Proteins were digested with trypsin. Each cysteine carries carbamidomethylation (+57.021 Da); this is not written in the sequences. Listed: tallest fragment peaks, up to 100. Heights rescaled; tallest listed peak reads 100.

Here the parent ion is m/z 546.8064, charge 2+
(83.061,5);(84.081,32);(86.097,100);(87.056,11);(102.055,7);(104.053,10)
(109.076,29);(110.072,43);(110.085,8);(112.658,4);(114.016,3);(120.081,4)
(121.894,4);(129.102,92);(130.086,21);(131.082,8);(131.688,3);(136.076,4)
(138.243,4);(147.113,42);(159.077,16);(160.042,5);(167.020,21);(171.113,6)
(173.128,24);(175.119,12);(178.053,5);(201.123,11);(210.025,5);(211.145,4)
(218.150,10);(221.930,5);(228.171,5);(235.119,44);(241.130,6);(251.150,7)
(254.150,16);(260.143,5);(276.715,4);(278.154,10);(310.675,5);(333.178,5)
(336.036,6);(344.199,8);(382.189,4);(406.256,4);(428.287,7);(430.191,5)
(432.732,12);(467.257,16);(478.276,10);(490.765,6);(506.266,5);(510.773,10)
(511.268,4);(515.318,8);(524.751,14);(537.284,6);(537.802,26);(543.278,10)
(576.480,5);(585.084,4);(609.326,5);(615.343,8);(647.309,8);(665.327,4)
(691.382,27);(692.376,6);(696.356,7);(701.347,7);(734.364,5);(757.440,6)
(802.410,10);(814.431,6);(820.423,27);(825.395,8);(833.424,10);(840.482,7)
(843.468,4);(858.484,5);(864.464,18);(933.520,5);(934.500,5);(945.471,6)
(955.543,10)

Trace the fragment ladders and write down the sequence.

Precursor (2+) at m/z 546.8064: neutral mass 1091.598 Da.

The y series is read from the C-terminus and starts from water plus a proton (19.018):
y1 147.113: +128.095 = K
y2 218.150: +71.037 = A
y4 428.287: +210.137 = a gap consistent with L/I + P
y5 515.318: +87.031 = S
y7 757.440: +242.122 = a gap consistent with E + L/I, or K + N
y8 858.484: +101.044 = T
y9 955.543: +97.059 = P
From: last y ion; to: whole peptide (MH+); difference: 137.06 = H

Start at 1.007 (a proton) and follow the b series from the N-terminus:
b2 235.119: +234.112 = a gap consistent with A + Y, or F + S, or H + P
b ion 665.327: +430.208 = an unread stretch

That gives HPT(242.122 Da)S(210.137 Da)AK; these steps do not settle the rest.

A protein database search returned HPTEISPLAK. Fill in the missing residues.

242.122 = EI (calculated 242.127)
210.137 = PL (calculated 210.137)
Calculated mass 1091.598 Da; observed 1091.598 Da.

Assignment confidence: 99%
Annotation: 84.081 [imm K-17], 86.097 [imm L/I], 102.055 [imm E], 110.072 [imm H], 129.102 [y(1)-18], 130.086 [y(1)-17], 147.113 [y(1)], 201.123 [y(2)-17], 218.150 [y(2)], 235.119 [b(2)], 428.287 [y(4)], 478.276 [y(9)^2+], 515.318 [y(5)], 537.802 [precursor-18^2+], 647.309 [b(6)-18], 665.327 [b(6)], 757.440 [y(7)], 840.482 [y(8)-18], 858.484 [y(8)], 955.543 [y(9)]